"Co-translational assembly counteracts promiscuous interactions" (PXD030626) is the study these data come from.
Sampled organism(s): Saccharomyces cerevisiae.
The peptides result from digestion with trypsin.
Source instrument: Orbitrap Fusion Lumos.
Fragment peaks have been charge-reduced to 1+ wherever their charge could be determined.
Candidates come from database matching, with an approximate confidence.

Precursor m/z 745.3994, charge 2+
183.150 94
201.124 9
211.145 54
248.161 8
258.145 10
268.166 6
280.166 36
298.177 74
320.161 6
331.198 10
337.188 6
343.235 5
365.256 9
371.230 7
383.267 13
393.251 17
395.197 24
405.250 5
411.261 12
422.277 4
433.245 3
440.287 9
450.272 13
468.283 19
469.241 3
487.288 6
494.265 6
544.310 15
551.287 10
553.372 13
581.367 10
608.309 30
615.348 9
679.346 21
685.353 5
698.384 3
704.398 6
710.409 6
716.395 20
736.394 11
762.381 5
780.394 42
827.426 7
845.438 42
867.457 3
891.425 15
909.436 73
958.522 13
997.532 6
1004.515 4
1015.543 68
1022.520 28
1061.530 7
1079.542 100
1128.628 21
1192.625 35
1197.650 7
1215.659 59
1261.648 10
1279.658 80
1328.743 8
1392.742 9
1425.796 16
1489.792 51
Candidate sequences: {"PLSLGIETAGGVM(ox)TK": 0.99}
Molecular formula: C64H112N16O22S | Mass error: -1.0 ppm | Share of listed intensity explained: 92% | Bond coverage: 13 of 14 | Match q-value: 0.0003 | Measured neutral mass: 1488.784 Da | Termini: one end was not made by the enzyme
Assigned peaks:
| m/z | ion |
|---|---|
| 183.150 | a2 |
| 201.124 | internal-LS |
| 211.145 | b2 |
| 248.161 | y2 |
| 258.145 | internal-SLG |
| 280.166 | b3-H2O |
| 298.177 | b3 |
| 331.198 | y3-CH4SO |
| 371.230 | internal-LSLG |
| 383.267 | a4 |
| 393.251 | b4-H2O |
| 395.197 | y3 |
| 411.261 | b4 |
| 440.287 | a5 |
| 450.272 | b5-H2O |
| 468.283 | b5 |
| 487.288 | y5-CH4SO |
| 494.265 | y4 |
| 544.310 | y6-CH4SO |
| 551.287 | y5 |
| 553.372 | a6 |
| 581.367 | b6 |
| 608.309 | y6 |
| 615.348 | y7-CH4SO |
| 679.346 | y7 |
| 710.409 | b7 |
| 716.395 | y8-CH4SO |
| 736.394 | prec-H2O^2+ |
| 762.381 | y8-H2O |
| 780.394 | y8 |
| 845.438 | y9-CH4SO |
| 891.425 | y9-H2O |
| 909.436 | y9 |
| 958.522 | y10-CH4SO |
| 1004.515 | y10-H2O |
| 1015.543 | y11-CH4SO |
| 1022.520 | y10 |
| 1061.530 | y11-H2O |
| 1079.542 | y11 |
| 1128.628 | y12-CH4SO |
| 1192.625 | y12 |
| 1215.659 | y13-CH4SO |
| 1261.648 | y13-H2O |
| 1279.658 | y13 |
| 1328.743 | y14-CH4SO |
| 1392.742 | y14 |
| 1489.792 | prec |